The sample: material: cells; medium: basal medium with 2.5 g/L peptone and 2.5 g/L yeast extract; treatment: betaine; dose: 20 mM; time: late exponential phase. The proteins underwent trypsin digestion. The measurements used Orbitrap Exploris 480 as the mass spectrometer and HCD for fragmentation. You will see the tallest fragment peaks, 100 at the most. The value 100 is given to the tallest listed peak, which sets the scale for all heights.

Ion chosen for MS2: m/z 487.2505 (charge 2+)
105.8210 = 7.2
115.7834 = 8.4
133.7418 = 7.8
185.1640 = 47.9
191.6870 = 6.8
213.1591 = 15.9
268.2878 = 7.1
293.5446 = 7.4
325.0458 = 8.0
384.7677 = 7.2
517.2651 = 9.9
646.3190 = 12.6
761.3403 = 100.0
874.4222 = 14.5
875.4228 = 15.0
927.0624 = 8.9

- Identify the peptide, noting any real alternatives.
  VLDEEVNR
Conf.: very strong
Competing matches: none

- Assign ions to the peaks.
  * 185.16 = a2
* 213.16 = b2
* 517.27 = y4
* 646.32 = y5
* 761.34 = y6
* 874.42 = y7
* 875.42 = y7 isotope

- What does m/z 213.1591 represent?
  m/z: 213.1591 | Ion: b2 | Description: the first 2 residues (VL), charge 1+

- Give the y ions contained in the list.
  y4, y5, y6 and y7.

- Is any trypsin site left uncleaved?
  No missed cleavages.